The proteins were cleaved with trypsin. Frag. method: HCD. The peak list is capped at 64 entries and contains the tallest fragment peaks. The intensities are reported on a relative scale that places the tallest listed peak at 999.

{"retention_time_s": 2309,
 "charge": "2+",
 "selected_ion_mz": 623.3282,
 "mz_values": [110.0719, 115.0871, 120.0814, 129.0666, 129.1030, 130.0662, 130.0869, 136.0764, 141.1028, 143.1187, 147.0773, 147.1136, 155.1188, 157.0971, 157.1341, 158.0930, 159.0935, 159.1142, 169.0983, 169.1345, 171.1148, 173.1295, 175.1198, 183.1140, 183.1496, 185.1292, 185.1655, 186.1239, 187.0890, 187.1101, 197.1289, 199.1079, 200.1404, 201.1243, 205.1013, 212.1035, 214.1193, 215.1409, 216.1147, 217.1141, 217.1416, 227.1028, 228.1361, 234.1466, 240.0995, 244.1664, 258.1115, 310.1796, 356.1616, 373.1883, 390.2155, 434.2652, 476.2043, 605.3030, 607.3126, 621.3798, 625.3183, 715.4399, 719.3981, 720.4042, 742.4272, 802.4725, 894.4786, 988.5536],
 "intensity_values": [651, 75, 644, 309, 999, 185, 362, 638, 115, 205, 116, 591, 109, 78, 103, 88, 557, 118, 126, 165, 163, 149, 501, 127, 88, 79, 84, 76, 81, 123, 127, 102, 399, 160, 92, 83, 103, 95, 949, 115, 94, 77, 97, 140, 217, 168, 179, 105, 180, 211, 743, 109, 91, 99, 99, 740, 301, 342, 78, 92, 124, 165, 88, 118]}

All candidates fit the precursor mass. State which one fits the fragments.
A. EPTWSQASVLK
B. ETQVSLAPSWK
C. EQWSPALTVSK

Choose C, EQWSPALTVSK. Match counts for b and y ions: 2 for A, 1 for B and 7 for C.

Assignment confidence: 99%
Explained peaks: 147.1136 y1, 234.1466 y2, 434.2652 y4, 715.4399 y7, 802.4725 y8, 988.5536 y9, 258.1115 b2, 129.1030 y1-H2O, 130.0869 y1-NH3, 240.0995 b2-H2O, 159.0935 W immonium